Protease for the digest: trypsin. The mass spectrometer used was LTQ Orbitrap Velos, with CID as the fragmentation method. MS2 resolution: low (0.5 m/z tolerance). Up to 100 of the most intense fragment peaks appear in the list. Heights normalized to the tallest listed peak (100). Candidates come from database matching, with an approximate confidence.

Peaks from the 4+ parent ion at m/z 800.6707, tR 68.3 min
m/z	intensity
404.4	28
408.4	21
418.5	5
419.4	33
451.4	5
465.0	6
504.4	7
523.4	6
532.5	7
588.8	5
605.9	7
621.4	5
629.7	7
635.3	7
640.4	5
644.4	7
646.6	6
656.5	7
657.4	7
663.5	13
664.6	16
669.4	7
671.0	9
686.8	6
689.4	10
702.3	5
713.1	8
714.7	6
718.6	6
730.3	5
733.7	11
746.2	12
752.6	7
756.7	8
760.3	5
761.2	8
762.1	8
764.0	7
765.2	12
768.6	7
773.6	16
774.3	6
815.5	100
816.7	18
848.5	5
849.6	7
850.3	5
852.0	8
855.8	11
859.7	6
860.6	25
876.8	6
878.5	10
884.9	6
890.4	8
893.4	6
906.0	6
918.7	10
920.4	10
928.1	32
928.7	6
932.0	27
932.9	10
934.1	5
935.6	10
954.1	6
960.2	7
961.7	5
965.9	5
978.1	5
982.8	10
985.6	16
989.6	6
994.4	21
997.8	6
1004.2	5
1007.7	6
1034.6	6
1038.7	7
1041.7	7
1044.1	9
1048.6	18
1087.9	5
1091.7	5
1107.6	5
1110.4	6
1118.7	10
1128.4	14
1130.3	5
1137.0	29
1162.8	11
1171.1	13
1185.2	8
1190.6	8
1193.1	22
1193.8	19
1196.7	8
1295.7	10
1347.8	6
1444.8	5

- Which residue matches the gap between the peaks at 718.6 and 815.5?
  The gap is 96.9, which matches proline (P), residue mass 97.1.

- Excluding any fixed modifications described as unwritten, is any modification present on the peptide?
  Yes, it bears an iTRAQ 8-plex tag on the N-terminus.

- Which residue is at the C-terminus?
  Arginine [R].

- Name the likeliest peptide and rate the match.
  [iTRAQ8plex]-VPYPVFESNPEFLYVEGLPEGIPFR (0.99)

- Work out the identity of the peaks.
  404.4 → b1
408.4 → y7 2+
419.4 → y3
532.5 → y4
664.6 → b3
718.6 → y6
815.5 → y7
816.7 → y7 isotope
855.8 → b12 2+
860.6 → b5
932.0 → y16 2+
985.6 → y9
994.4 → b14 2+
1007.7 → b6
1118.7 → b7-H2O
1193.1 → b18 2+
1196.7 → y11-NH3

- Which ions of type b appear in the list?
  b1, b3, b5, b6, b12, b14 and b18.